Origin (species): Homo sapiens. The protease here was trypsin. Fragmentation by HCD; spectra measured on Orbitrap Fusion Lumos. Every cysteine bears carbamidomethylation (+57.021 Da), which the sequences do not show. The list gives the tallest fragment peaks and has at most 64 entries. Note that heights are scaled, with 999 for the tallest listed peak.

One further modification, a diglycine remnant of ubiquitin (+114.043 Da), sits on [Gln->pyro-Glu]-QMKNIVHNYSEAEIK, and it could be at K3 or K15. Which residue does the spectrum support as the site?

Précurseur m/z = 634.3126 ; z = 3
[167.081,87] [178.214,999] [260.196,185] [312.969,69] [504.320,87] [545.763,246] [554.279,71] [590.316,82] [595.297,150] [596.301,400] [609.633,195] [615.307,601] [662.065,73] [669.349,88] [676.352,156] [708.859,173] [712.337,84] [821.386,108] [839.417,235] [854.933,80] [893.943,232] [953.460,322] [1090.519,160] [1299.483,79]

So it is K3: [Gln->pyro-Glu]-QMK[GG]NIVHNYSEAEIK. Putting the modification on K3 matches y2 at 260.196, y9^2 at 545.763 and y7 at 839.417; putting it on K15 does not.

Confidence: 99%
Peaks accounted for: 260.196 -> y2, 545.763 -> y9^2, 595.297 -> y10^2, 676.352 -> y6, 708.859 -> y12^2, 839.417 -> y7, 953.460 -> y8, 1090.519 -> y9